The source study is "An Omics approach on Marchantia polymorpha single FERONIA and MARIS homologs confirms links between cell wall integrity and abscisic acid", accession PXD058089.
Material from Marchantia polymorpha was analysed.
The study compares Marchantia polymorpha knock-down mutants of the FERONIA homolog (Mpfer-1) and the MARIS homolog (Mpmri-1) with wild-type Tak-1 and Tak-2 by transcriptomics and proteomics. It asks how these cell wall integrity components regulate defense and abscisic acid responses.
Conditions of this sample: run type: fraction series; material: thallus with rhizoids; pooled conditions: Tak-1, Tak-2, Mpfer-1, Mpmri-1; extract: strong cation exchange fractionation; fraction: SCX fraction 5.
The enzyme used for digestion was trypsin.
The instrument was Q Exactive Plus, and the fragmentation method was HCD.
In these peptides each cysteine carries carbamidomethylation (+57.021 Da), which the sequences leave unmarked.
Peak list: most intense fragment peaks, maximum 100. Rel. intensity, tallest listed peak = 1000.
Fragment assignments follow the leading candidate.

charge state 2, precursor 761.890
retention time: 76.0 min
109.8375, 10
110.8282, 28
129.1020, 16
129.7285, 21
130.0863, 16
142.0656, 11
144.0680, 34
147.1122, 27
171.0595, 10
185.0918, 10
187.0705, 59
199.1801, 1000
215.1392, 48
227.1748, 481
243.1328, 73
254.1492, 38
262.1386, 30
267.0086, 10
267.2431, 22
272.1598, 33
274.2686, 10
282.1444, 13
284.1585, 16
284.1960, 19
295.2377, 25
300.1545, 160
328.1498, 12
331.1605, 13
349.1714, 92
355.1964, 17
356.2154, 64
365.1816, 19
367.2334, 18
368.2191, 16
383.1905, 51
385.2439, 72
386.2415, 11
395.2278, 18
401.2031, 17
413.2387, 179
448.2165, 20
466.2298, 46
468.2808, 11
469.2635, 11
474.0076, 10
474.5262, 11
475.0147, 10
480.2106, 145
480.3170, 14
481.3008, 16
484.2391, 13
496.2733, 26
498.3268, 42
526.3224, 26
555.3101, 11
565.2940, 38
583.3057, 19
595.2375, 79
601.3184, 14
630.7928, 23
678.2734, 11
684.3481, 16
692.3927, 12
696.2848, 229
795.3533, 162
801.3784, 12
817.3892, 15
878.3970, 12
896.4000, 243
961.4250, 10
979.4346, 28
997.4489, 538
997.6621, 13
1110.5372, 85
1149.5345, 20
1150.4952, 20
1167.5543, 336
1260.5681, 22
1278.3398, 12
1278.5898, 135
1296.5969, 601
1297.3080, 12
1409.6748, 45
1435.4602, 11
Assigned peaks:
- y1, 147.11
- y2, 262.14
- y3, 349.17
- y4, 480.21
- y5, 595.24
- y6, 696.28
- y7, 795.35
- y8, 896.40
- y9, 997.45
- y10, 1110.54
- y11, 1167.55
- y12, 1296.60
- y13, 1409.67
- b2, 227.17
- b3, 356.22
- b4, 413.24
- b5, 526.32
- y1-H2O, 129.10
- y1-NH3, 130.09
- y3-H2O, 331.16
- y6-H2O, 678.27
- y8-H2O, 878.40
- y9-H2O, 979.43
- y11-H2O, 1149.53
- y12-H2O, 1278.59
- b4-H2O, 395.23
- a2, 199.18
- a4, 385.24
- a5, 498.33
- EG internal, 187.07
- LT internal, 215.14
- IE internal, 243.13
- GLT-H2O internal, 254.15
- GLT internal, 272.16
- IEG-H2O internal, 282.14
- IEG internal, 300.15
- EGLT internal, 401.20
Candidate sequences:
#1 IIEGLTTVTDMSDK: 99%
PTMs: none | Calculated monoisotopic mass: 1521.7596 Da | Explained intensity: 86% | Backbone bonds with an ion: 13 of 13 | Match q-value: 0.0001 | Protein: Uncharacterized protein (MARPO_0112s0050, A0A2R6WC40) | Observed mass: 1521.765 Da